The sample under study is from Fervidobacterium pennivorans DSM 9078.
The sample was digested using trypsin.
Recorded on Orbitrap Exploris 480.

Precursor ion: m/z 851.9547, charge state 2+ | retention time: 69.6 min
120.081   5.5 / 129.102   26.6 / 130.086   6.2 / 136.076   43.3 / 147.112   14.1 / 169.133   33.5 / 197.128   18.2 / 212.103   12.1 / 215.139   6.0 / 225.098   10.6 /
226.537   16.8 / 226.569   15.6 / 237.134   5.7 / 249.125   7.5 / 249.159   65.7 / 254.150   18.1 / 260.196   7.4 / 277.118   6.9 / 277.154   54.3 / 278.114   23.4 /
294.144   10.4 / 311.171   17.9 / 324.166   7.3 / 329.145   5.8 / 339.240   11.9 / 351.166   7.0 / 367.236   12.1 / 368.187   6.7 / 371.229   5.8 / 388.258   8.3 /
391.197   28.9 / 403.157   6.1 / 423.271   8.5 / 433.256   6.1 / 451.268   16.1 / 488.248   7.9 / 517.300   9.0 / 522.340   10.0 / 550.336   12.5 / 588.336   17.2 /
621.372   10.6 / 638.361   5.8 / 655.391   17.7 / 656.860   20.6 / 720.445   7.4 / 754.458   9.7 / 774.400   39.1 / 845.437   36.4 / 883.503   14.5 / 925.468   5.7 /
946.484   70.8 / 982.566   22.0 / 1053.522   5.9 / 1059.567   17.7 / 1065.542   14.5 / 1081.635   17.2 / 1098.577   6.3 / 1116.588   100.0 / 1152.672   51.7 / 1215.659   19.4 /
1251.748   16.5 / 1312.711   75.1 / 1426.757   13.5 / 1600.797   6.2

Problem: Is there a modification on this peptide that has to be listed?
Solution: The answer is no.

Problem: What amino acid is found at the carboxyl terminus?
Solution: K, lysine.

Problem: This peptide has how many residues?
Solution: It contains 16 residues.

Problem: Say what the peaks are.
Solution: 147.112 is y1 | 260.196 is y2 | 388.258 is y3 | 517.300 is y4 | 588.336 is y5 | 774.400 is y7 | 845.437 is y8 | 946.484 is y9 | 1059.567 is y10 | 1116.588 is y11 | 1215.659 is y12 | 1312.711 is y13 | 656.860 is y13 2+ | 1426.757 is y14 | 277.154 is b2 | 391.197 is b3 | 488.248 is b4 | 129.102 is y1-H2O | 130.086 is y1-NH3 | 371.229 is y3-NH3 | 1098.577 is y11-H2O | 249.159 is a2 | 169.133 is PV-CO internal | 197.128 is PV internal | 212.103 is NP internal | 215.139 is LT internal | 254.150 is PVG internal | 278.114 is YN internal | 311.171 is NPV internal | 329.145 is AEQ internal | 367.236 is PVGL internal | 136.076 is immonium Y

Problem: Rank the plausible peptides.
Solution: IYNPVGLTAGEAEQLK
Confidence in the match: secure, 99%
Lower-ranked matches: nothing close

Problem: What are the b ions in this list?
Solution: b2, b3 and b4.

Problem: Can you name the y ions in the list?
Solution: y1, y2, y3, y4, y5, y7, y8, y9, y10, y11, y12, y13 and y14.

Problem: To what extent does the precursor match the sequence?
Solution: By calculation the m/z is 851.9542, which means an error of +0.6 ppm.